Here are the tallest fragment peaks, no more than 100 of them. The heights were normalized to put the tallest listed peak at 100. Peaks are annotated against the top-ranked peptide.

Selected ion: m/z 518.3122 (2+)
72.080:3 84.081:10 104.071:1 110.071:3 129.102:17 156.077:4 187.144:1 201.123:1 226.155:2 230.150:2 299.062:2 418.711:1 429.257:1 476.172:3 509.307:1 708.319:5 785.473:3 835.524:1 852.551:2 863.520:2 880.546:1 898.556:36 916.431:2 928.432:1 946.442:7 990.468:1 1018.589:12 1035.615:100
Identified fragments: 110.071 [immonium H], 156.077 [y_1], 509.307 [parent-H2O^2+], 852.551 [a_8], 863.520 [b_8-NH3], 880.546 [b_8], 1035.615 [parent]
Rank 1: AAARLRQIH
P(correct): 0.60
Also possible: none found
Observed mass: 1034.610 Da

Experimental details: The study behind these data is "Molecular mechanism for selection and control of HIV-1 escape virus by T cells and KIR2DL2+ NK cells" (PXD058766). The study covers Homo sapiens and Human immunodeficiency virus 1. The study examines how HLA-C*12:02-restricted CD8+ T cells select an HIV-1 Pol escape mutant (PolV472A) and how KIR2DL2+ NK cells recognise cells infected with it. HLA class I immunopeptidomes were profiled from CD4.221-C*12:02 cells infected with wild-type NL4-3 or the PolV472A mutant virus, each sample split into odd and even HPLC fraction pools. Protease: none. Spectra were acquired on Q Exactive HF.